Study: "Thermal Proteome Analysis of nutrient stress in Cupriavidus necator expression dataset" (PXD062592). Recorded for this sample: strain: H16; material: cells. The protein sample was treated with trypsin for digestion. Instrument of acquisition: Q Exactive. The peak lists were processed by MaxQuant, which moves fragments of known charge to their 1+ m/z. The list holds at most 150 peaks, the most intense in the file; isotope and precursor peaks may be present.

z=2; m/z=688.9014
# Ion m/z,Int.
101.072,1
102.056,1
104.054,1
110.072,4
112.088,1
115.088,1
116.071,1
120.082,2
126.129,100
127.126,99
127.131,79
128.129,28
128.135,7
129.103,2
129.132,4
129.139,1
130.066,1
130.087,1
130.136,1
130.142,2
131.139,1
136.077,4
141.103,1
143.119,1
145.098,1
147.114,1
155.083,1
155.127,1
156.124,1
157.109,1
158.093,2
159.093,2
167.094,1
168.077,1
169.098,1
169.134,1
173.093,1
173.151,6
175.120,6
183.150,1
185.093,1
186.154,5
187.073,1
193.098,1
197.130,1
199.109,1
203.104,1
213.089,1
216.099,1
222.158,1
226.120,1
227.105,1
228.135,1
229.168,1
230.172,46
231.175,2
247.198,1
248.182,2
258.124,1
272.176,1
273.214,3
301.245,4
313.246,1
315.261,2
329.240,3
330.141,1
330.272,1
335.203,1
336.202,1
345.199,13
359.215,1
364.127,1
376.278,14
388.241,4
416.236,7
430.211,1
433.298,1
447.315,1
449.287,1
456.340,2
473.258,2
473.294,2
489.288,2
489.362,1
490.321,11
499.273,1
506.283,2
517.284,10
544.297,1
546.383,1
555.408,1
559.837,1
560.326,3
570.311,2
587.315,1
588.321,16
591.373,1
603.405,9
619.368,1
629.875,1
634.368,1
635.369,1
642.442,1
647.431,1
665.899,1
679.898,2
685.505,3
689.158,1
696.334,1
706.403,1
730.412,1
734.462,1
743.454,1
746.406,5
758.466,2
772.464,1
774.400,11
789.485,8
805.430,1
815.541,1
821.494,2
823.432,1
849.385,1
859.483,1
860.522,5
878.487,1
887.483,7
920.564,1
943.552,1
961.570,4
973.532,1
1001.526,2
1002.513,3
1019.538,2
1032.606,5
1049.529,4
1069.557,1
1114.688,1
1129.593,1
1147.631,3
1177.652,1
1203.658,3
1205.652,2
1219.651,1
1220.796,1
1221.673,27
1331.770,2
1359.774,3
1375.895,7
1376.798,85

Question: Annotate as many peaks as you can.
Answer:
376.278 → y1 +K[+229.1629]
490.321 → y2 +N
603.405 → y3 +L
789.485 → y4 +W
860.522 → y5 +A
961.570 → y6 +T
1032.606 → y7 +A
345.199 → b1 +[+229.1629]-D
416.236 → b2 +A
517.284 → b3 +T
588.321 → b4 +A
774.400 → b5 +W
887.483 → b6 +L
1001.526 → b7 +N
473.294 → y2-17
772.464 → y4-17
943.552 → y6-18
499.273 → b3-18
570.311 → b4-18
388.241 → a2
489.288 → a3
560.326 → a4
746.406 → a5
973.532 → a7
679.898 → prec-18^2
1376.798 → prec
430.211 → int. ATAW
159.093 → Imm-W
230.172 → whole tag
126.129 → reporter
127.126 → reporter
127.131 → reporter
128.129 → reporter
128.135 → reporter
129.132 → reporter
129.139 → reporter
130.136 → reporter
130.142 → reporter
131.139 → reporter
231.175 → whole tag+i

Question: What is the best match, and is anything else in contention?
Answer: [+229.1629]-DATAWLNK[+229.1629]
P(correct): 0.99

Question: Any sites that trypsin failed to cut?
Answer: It has none.